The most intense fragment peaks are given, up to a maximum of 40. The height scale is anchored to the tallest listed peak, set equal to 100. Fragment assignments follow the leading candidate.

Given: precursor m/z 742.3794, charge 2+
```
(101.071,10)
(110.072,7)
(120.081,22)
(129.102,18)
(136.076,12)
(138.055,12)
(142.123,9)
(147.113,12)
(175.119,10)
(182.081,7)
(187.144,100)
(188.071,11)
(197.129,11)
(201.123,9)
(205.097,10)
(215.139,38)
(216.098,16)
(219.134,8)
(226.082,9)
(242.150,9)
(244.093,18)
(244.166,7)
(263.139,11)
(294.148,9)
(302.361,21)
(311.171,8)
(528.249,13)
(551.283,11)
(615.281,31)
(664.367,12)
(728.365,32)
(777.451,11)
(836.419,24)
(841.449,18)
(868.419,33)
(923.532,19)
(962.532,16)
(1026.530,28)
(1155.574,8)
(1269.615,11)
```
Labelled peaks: 147.113: y1 +K, 294.148: y2 +M(ox), 528.249: y4 +SF, 615.281: y5 +S, 728.365: y6 +L, 841.449: y7 +I, 1026.530: y9 +GQ, 1155.574: y10 +E, 1269.615: y11 +N, 215.139: b2 +LT, 129.102: y1-H2O, 551.283: y5-CH4SO, 664.367: y6-CH4SO, 777.451: y7-CH4SO, 962.532: y9-CH4SO, 197.129: b2-H2O, 311.171: b3-H2O, 187.144: a2, 201.123: int LS, 216.098: int TN, 226.082: int NE-H2O, 242.150: int QI, 244.093: int NE, 101.071: Imm-Q, 120.081: Imm-F
Peptide: LTNEGQILSSFM(ox)K [0.99]
Modified residues: oxidation on M12
Calculated mass: 1482.7388 Da
Precursor mass error: +3.6 ppm
Share of listed intensity explained: 71%
Bonds covered: 9 of 12
Measured neutral mass: 1482.744 Da

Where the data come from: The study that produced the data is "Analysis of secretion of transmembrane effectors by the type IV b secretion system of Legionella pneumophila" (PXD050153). The sample was taken from Legionella pneumophila. Enzyme: trypsin. Acquired on Q Exactive with HCD.